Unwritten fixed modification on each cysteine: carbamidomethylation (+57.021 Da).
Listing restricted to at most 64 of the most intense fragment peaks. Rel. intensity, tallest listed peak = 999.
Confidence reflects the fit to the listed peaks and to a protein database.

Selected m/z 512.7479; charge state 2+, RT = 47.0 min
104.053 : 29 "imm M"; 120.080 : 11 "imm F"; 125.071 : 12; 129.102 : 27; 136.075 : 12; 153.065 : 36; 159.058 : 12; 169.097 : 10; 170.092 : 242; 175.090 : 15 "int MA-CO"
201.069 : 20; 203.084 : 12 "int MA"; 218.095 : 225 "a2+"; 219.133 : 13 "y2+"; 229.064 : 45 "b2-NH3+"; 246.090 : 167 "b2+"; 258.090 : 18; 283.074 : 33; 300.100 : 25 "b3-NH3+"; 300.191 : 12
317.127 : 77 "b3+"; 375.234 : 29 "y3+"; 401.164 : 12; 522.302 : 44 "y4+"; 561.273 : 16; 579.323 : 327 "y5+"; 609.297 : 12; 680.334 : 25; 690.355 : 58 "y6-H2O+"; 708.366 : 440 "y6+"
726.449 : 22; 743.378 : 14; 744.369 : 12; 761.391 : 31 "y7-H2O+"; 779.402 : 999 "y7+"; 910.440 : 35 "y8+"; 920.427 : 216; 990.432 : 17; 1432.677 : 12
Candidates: {"NMAEGFRTV": 0.99}
Elemental formula: C43H69N13O14S | Intensity explained: 77% | Protein match: 2'-5'-oligoadenylate synthase 3 (OAS3, Q9Y6K5)

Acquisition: The sample: organism: Homo sapiens infected with Mycobacterium bovis BCG; strain: THP-1; material: macrophage-like cells (PMA-differentiated); treatment: infection with BCG-GFP; extract: HLA class I-bound peptides (W6/32 immunoprecipitation); fraction: pooled odd HPLC fractions. The peptides went into the measurement without being digested by a protease. The mass spectrometer was Orbitrap Fusion Lumos.